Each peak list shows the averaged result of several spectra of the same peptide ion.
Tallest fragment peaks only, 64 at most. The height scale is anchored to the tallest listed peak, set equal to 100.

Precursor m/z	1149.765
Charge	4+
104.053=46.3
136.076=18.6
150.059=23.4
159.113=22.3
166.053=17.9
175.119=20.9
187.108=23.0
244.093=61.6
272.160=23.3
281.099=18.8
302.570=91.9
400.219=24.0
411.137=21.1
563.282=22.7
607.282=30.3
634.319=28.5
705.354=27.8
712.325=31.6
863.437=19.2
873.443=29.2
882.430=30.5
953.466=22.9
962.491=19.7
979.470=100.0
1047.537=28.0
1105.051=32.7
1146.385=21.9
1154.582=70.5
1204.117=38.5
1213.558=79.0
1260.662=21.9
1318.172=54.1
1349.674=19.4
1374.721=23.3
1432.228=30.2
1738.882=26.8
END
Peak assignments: 166.05 y1, 411.14 y4, 1146.39 y13, 272.16 b3, 400.22 b4, 563.28 b5, 634.32 b6, 705.35 b7, 962.49 b10, 873.44 b9-H2O, 104.05 imm(M), 136.08 imm(Y)
Possible sequences: {"SALQYAASVAGLMITTEC(+57.02)MVTDLPKNDAADLGAAGGMGGMGGMGGMM(+15.99)": "25%", "SALQYAASVAGLMITTEC(+57.02)MVTDLPKNDAADLGAAGGMGGMGGMGGM(+15.99)M": "5%", "SALQYAASVAGLMITTEC(+57.02)MVTDLPKNDAADLGAAGGMGGMGGM(+15.99)GGMM": "5%", "SALQYAASVAGLMITTEC(+57.02)MVTDLPKNDAADLGAAGGMGGM(+15.99)GGMGGMM": "5%", "none of these": "60%"}
Same sequence; the site is what is uncertain.

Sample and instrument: Taxonomy: Escherichia coli. Method used for fragmentation: HCD.